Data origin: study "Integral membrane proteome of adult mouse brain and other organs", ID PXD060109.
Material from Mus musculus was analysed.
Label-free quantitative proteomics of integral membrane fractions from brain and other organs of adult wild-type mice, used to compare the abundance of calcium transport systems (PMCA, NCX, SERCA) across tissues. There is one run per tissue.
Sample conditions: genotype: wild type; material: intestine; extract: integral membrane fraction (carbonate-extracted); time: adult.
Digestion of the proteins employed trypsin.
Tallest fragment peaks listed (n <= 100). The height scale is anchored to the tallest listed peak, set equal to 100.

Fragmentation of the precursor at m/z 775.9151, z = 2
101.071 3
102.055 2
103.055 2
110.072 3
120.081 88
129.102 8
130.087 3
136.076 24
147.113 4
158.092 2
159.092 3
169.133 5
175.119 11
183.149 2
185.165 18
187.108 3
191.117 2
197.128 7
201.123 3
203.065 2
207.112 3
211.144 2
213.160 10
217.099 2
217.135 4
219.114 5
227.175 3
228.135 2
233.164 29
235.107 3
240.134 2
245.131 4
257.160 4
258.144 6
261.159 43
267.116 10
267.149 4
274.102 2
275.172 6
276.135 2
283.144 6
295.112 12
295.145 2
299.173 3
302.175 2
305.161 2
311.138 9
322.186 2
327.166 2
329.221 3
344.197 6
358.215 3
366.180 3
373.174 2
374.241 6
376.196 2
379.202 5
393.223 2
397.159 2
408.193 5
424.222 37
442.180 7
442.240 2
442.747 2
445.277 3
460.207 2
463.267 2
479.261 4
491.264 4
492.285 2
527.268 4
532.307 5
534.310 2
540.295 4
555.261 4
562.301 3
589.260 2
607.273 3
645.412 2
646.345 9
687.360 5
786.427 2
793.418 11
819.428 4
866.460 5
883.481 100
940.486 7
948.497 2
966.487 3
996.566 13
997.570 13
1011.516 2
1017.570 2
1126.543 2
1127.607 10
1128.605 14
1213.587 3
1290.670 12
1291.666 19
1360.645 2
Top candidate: LFYMIPVFFAFR, 99%
Modified residues: none; Chemical formula: C81H111N15O14S; Mass error: +0.1 ppm; Intensity explained: 69%; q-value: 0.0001; Species: Mus musculus; Neutral mass: 1549.816 Da; Order not shown by the fragments: L1-F2
Fragment annotation: 120.081 -> F immonium, 136.076 -> Y immonium, 158.092 -> y1-NH3, 169.133 -> int. PV-CO, 175.119 -> y1, 183.149 -> int. IP-CO, 191.117 -> int. FA-CO, 197.128 -> int. PV, 211.144 -> int. IP, 217.135 -> int. MI-CO, 219.114 -> int. FA, 233.164 -> a2, 245.131 -> int. MI, 261.159 -> b2, 267.116 -> int. YM-CO, 267.149 -> int. FF-CO, 283.144 -> int. FY-CO, 295.112 -> int. YM, 295.145 -> int. FF, 305.161 -> y2-NH3, 311.138 -> int. FY, 322.186 -> y2, 344.197 -> int. PVF, 366.180 -> int. FFA, 376.196 -> y3-NH3, 393.223 -> y3, 408.193 -> int. YMI, 424.222 -> b3, 442.180 -> int. FYM, 442.240 -> y7²⁺, 491.264 -> int. PVFF, 527.268 -> a4, 540.295 -> y4, 555.261 -> b4, 562.301 -> int. PVFFA, 687.360 -> y5, 786.427 -> y6, 866.460 -> y7-NH3, 883.481 -> y7, 996.566 -> y8, 997.570 -> y8 iso1, 1127.607 -> y9, 1290.670 -> y10
Probable co-eluting peptide: VIFSGSLDFFSDAFFNSAVQK/3 at m/z 776.05, with 147.113 -> y1, 213.160 -> b2, 275.172 -> y2, 374.241 -> y3, 445.277 -> y4, 532.307 -> y5, 793.418 -> y7, 819.428 -> b8, 940.486 -> y8, 966.487 -> b9, 1126.543 -> y10, 1213.587 -> y11, 1360.645 -> y12